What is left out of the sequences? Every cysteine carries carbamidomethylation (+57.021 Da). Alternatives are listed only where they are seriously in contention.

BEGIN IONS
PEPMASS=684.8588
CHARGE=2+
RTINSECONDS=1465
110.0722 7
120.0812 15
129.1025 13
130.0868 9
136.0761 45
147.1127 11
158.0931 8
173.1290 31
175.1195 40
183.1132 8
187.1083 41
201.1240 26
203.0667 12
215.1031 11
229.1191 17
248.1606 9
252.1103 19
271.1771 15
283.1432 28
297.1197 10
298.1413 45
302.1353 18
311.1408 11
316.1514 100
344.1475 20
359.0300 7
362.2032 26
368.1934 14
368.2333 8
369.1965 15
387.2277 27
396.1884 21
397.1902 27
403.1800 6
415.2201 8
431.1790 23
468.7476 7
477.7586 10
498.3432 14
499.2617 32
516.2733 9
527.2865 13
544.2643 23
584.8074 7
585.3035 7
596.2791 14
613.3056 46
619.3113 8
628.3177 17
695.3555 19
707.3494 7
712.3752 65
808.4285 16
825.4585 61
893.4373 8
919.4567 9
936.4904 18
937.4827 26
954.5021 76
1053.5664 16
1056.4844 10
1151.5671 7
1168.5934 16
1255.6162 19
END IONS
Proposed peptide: LSDVEIVNHNTK (confidence 0.99)
Modifications: none; Molecular formula: C58H97N17O21; Calculated monoisotopic mass: 1367.7045 Da; Error: -1.1 ppm; Precursor neutral mass: 1367.703 Da
Peak annotations: 110.07 = imm. H | 129.10 = y1-H2O | 130.09 = y1-NH3 | 147.11 = y1 | 173.13 = a2 | 183.11 = b2-H2O | 187.11 = DV-CO internal | 201.12 = b2 | 203.07 = SD internal | 215.10 = DV internal | 229.12 = VE internal | 248.16 = y2 | 252.11 = NH internal | 298.14 = b3-H2O | 302.14 = SDV internal | 316.15 = b3 | 344.15 = DVE internal | 362.20 = y3 | 415.22 = b4 | 431.18 = SDVE internal | 468.75 = y8-H2O 2+ | 477.76 = y8 2+ | 499.26 = y4 | 527.29 = y9 2+ | 544.26 = b5 | 584.81 = y10 2+ | 585.30 = y10 2+ M+1 | 596.28 = y5-NH3 | 613.31 = y5 | 619.31 = y11-H2O 2+ | 628.32 = y11 2+ | 695.36 = y6-NH3 | 712.38 = y6 | 808.43 = y7-NH3 | 825.46 = y7 | 936.49 = y8-H2O | 937.48 = y8-NH3 | 954.50 = y8 | 1053.57 = y9 | 1151.57 = y10-NH3 | 1168.59 = y10 | 1255.62 = y11

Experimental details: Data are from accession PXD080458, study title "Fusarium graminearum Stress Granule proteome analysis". The sample was taken from Fusarium graminearum. Recorded for this sample: extract: stress granule-enriched fraction. The protein sample was treated with trypsin for digestion. Mass spectrometer used: Q Exactive.